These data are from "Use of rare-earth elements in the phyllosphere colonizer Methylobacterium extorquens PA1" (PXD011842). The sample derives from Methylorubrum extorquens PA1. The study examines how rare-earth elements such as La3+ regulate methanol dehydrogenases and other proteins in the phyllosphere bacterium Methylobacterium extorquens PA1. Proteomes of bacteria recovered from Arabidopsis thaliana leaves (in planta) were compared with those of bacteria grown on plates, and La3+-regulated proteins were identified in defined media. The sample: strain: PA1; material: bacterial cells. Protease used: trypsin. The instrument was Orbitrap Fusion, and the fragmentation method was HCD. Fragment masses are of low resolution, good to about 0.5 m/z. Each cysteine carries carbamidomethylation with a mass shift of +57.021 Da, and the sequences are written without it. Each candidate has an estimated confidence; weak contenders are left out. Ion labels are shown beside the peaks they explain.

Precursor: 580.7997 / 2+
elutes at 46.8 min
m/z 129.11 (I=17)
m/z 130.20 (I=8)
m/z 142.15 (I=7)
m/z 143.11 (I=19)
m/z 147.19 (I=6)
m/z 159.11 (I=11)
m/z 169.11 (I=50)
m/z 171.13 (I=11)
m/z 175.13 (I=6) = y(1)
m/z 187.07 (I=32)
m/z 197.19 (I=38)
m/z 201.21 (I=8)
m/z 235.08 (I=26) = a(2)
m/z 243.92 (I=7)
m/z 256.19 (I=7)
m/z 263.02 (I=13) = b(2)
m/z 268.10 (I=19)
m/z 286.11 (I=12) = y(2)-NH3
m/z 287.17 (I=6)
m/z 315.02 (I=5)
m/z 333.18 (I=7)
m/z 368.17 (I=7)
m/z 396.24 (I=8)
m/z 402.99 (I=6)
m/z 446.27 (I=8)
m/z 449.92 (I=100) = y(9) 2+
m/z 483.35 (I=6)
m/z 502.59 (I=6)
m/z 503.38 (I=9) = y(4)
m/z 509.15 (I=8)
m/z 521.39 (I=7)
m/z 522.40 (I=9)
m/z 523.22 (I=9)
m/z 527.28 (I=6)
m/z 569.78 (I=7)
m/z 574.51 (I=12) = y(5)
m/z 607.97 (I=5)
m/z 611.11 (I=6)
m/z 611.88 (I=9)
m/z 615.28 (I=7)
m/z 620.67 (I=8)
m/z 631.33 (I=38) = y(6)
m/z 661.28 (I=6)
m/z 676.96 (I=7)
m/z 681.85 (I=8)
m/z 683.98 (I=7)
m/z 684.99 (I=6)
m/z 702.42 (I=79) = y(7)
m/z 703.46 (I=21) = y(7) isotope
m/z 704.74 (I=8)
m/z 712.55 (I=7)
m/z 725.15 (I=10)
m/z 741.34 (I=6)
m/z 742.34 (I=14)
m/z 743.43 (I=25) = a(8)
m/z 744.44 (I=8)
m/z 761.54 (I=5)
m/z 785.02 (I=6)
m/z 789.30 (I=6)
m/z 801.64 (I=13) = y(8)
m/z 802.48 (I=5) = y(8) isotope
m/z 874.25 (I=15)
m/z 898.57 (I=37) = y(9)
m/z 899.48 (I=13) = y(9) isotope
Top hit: MMPVAGALSQR (prob. 0.99)
Modifications: none; Elemental formula: C48H85N15O14S2; Precursor error: +0.6 ppm; Bond coverage: 7 of 10; Observed mass: 1159.585 Da